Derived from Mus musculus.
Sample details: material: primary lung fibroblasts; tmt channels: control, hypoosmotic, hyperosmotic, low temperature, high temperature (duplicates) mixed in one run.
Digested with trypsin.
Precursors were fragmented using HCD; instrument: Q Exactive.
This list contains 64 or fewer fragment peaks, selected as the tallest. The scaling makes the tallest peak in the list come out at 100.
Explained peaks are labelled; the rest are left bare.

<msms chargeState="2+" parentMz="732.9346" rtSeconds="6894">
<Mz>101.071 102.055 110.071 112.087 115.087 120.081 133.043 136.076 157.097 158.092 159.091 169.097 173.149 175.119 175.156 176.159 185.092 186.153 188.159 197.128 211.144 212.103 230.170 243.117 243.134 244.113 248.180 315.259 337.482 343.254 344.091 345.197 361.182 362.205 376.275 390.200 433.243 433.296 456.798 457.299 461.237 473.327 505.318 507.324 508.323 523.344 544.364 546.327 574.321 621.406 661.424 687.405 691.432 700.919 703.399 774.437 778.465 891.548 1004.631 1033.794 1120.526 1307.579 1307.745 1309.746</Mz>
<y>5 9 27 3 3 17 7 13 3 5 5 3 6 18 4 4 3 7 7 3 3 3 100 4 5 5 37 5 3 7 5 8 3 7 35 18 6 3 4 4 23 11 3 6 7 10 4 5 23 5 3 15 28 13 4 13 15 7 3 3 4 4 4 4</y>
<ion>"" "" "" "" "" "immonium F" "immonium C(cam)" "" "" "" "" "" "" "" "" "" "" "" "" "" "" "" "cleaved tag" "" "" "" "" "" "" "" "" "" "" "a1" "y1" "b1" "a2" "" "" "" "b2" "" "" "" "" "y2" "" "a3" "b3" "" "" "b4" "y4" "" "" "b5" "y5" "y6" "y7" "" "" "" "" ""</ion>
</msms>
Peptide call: (+229.16)-C(+57.02)AILSPAFK(+229.16) - secure
Precursor mass error: -2.0 ppm
Intensity explained: 52%
Order not fixed by the main ion series: P6-A7